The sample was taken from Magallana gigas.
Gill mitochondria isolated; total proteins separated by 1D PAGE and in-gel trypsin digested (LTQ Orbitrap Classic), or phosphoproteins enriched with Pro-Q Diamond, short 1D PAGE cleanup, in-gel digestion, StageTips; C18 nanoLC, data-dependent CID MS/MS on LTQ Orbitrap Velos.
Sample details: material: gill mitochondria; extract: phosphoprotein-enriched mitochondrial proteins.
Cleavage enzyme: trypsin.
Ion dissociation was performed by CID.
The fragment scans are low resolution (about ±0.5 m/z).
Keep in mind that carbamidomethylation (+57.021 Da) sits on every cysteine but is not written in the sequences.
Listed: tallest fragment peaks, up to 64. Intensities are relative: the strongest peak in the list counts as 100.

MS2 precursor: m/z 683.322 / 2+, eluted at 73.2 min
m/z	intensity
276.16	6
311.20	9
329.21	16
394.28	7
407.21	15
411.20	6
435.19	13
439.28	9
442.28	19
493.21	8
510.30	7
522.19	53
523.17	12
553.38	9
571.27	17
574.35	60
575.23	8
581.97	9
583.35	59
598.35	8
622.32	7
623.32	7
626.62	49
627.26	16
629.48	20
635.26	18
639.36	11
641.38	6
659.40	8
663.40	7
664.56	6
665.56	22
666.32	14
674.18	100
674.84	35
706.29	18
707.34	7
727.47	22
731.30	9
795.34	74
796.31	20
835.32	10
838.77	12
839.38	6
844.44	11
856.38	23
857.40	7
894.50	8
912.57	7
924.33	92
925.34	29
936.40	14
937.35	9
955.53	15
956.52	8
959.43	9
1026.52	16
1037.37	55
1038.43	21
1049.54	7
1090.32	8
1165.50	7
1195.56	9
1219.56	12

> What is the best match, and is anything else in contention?
LSQLECIDMEK
Match probability: 99%

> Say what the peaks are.
y2+ at 276.16, b3-H2O+ at 311.20, b3+ at 329.21, y3+ at 407.21, b4+ at 442.28, y8-H2O++ at 510.30, y4+ at 522.19, y4+ isotope at 523.17, b5+ at 571.27, y9-H2O++ at 574.35, y9++ at 583.35, y10++ at 626.62, y5+ at 635.26, prec-H2O++ at 674.18, b6+ at 731.30, y6+ at 795.34, y6+ isotope at 796.31, b7+ at 844.44, y7+ at 924.33, y7+ isotope at 925.34, b8+ at 959.43, y8+ at 1037.37, y8+ isotope at 1038.43, b9+ at 1090.32, y9+ at 1165.50, b10+ at 1219.56